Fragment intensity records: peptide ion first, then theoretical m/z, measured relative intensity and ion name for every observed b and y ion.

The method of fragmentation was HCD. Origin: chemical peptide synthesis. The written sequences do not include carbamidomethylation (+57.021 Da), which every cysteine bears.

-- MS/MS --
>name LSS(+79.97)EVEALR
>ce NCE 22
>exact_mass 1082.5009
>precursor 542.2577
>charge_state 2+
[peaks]
175.119 : 24 (y1)
201.123 : 72 (b2)
288.203 : 18 (y2)
294.179 : 4 (y5 2+)
359.240 : 36 (y3)
368.122 : 14 (b3)
442.200 : 5 (y7 2+)
485.716 : 30 (y8 2+)
488.283 : 100 (y4)
497.164 : 10 (b4)
587.351 : 59 (y5)
596.233 : 15 (b5)
716.394 : 30 (y6)
725.275 : 7 (b6)
796.312 : 6 (b7)
883.392 : 74 (y7)
909.396 : 5 (b8)
970.424 : 47 (y8)

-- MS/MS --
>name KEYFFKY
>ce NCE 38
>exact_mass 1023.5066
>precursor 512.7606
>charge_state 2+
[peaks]
182.081 : 100 (y1)
258.145 : 28 (b2)
310.176 : 83 (y2)
421.208 : 22 (b3)
457.245 : 22 (y3)
568.277 : 39 (b4)
604.313 : 17 (y4)
715.345 : 22 (b5)
896.419 : 6 (y6)

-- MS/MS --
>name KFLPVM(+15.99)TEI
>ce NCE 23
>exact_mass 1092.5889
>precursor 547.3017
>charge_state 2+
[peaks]
132.102 : 27 (y1)
261.145 : 4 (y2)
276.171 : 7 (b2)
362.192 : 11 (y3)
366.709 : 12 (b6 2+)
389.255 : 100 (b3)
417.233 : 8 (b7 2+)
481.754 : 14 (b8 2+)
486.307 : 2 (b4)
509.228 : 8 (y4)
585.376 : 16 (b5)
608.296 : 2 (y5)
705.349 : 91 (y6)
732.411 : 24 (b6)
818.433 : 5 (y7)
833.459 : 19 (b7)
962.502 : 51 (b8)

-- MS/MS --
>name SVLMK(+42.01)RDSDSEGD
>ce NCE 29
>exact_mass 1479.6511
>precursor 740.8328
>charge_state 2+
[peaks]
134.045 : 25 (y1)
187.108 : 100 (b2)
191.066 : 43 (y2)
300.192 : 60 (b3)
320.109 : 14 (y3)
431.232 : 28 (b4)
537.766 : 10 (b9 2+)
581.282 : 15 (b10 2+)
647.783 : 40 (y11 2+)
880.328 : 31 (y8)
959.498 : 12 (b8)
1050.433 : 54 (y9)
1074.525 : 61 (b9)
1161.557 : 46 (b10)
1181.474 : 83 (y10)
1290.599 : 33 (b11)
1294.558 : 82 (y11)